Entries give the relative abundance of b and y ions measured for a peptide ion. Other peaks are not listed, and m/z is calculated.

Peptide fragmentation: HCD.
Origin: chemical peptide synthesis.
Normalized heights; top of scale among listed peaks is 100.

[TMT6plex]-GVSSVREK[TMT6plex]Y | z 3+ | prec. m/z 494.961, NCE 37
182.08	14	y1
287.19	11	b1
386.26	26	b2
408.25	17	b6^2
462.28	6	y5^2
472.77	8	b7^2
473.29	34	b3
539.34	41	y2
549.31	22	y7^2
560.32	100	b4
598.85	11	y8^2
659.39	26	b5
668.38	61	y3
944.54	8	b7
1097.62	10	y7

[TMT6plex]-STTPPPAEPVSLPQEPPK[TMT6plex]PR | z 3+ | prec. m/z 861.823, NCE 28
272.17	5	y2
412.27	55	y5^2
418.25	5	b2
519.30	70	b3
589.35	85	y8^2
645.89	10	y9^2
689.41	30	y10^2
787.47	55	y12^2
823.54	40	y5
851.99	5	y13^2
881.49	20	b7
952.58	5	y6
984.56	15	y16^2
1010.54	95	b8
1033.09	45	y17^2
1080.64	5	y7
1177.69	100	y8
1206.66	10	b10
1290.77	5	y9
1293.69	5	b11
1377.81	15	y10
1406.77	15	b12
1573.93	5	y12

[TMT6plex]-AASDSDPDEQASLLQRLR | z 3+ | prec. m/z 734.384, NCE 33
175.12	5	y1
301.21	3	b1
372.24	2	b2
542.83	5	y9^2
574.30	8	b4
607.35	26	y10^2
661.34	2	b5
713.39	100	y12^2
776.36	52	b6
814.42	5	y14^2
950.97	1	y17^2
957.47	1	b16^2
988.44	6	b8
1014.02	2	b17^2
1117.48	2	b9

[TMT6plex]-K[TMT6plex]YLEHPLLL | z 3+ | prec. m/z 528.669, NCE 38
245.19	3	y2
375.75	2	b2^2
432.29	4	b3^2
455.32	2	y4
496.81	52	b4^2
565.34	100	b5^2
613.87	2	b6^2
670.41	2	b7^2
992.62	5	b4

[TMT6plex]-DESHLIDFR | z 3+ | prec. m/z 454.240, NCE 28
175.12	5	y1
322.19	100	y2
332.19	1	y5^2
345.20	6	b1
349.67	92	b4^2
400.72	5	y6^2
406.21	23	b5^2
437.21	11	y3
444.24	5	y7^2
462.75	3	b6^2
474.24	10	b2
520.27	27	b7^2
550.30	20	y4
561.27	19	b3
663.38	16	y5
698.33	10	b4

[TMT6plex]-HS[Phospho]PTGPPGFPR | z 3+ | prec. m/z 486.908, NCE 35
175.12	15	y1
184.12	2	b1^2
267.62	4	b2^2
272.17	6	y2
287.16	18	y5^2
335.69	32	y6^2
366.67	2	b4^2
367.23	11	b1
395.18	1	b5^2
419.24	3	y3
443.70	1	b6^2
463.25	1	y9^2
476.26	15	y4
534.23	5	b2
573.31	100	y5
670.37	21	y6
727.39	25	y7
789.35	1	b5
828.44	5	y8
925.49	1	y9

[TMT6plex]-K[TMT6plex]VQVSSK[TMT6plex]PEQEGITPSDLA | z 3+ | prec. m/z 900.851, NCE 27
203.14	6	y2
318.17	1	y3
343.75	1	b2^2
405.20	1	y4
407.78	4	b3^2
457.32	5	b4^2
500.83	4	b5^2
502.25	70	y5
544.35	1	b6^2
587.43	2	b1
603.30	23	y6
686.50	1	b2
722.98	40	b7^2
773.40	1	y8
814.56	1	b3
836.02	10	b9^2
900.05	10	b10^2
913.62	2	b4
964.57	12	b11^2
993.09	14	b12^2
1049.63	54	b13^2
1100.15	100	b14^2
1192.19	4	b16^2
1249.71	12	b17^2
1256.60	4	y12

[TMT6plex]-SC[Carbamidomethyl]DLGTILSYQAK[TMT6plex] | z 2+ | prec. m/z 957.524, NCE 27
317.20	14	b1
376.28	44	y1
447.31	28	y2
477.23	7	b2
575.37	21	y3
592.26	100	b3
705.34	27	b4
738.43	21	y4
762.37	10	b5
825.47	44	y5
863.41	16	b6
938.55	41	y6
976.50	35	b7
1051.63	14	y7
1089.58	29	b8
1152.68	7	y8
1176.61	9	b9
1209.70	17	y9
1322.79	33	y10
1339.68	5	b10
1467.74	9	b11
1538.77	8	b12

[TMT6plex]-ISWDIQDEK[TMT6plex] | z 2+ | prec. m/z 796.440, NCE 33
343.25	92	b1
376.28	50	y1
430.29	46	b2
505.32	100	y2
616.37	13	b3
620.35	25	y3
731.39	84	b4
748.40	25	y4
844.48	16	b5
861.49	43	y5
972.54	8	b6
976.51	15	y6
1087.56	32	b7
1162.59	11	y7
1216.60	7	b8
1249.63	29	y8